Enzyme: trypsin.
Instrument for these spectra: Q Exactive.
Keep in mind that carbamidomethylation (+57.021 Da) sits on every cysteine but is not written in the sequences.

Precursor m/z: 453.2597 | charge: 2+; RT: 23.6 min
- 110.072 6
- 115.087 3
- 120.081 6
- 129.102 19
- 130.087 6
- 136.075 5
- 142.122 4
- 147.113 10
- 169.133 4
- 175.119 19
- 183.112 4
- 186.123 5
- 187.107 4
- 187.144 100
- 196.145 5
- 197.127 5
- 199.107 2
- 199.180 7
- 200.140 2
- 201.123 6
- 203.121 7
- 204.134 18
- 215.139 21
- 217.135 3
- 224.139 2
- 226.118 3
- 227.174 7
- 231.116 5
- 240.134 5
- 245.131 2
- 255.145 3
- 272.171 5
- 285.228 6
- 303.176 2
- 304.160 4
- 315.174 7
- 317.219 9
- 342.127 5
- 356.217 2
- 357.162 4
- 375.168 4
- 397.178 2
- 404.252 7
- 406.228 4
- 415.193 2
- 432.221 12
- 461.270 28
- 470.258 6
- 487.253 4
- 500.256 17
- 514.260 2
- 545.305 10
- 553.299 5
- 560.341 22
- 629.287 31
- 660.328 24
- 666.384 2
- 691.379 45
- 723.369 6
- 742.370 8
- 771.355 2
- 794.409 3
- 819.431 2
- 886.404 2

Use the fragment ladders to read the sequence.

Neutral mass 904.505 Da (precursor m/z 453.2597, 2+).

y series, read from the C-terminus, starting from water plus a proton (19.018):
y1 147.113: +128.095 = K
y2 204.134: +57.021 = G
y3 317.219: +113.085 = L/I
y4 404.252: +87.033 = S
y5 461.270: +57.018 = G
y6 560.341: +99.071 = V
y7 691.379: +131.038 = M
MH+ exceeds the last y ion by 214.13, corresponding to perhaps L/I + T (order unknown)

The steps fix (214.13 Da)MVGSLGK, where a mass stands for residues that they leave open. I and L are not distinguished.

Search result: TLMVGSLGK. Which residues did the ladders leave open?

The gap of 214.13 is TL, calculated 214.132.
Total: 904.505 Da calculated, 904.505 Da from the precursor.

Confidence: 99%
Fragment ions: 187.144 a2, 691.379 y7, 461.270 y5, 560.341 y6, 215.139 b2, 129.102 y1-H2O, 204.134 y2, 147.113 y1, 317.219 y3, 203.121 int MV-CO, 404.252 y4, 201.123 int SL, 130.087 y1-NH3, 186.123 y2-H2O, 197.127 b2-H2O, 231.116 int MV, 375.168 int MVGS, 183.112 int SL-H2O, 187.107 y2-NH3, 217.135 int LM-CO, 245.131 int LM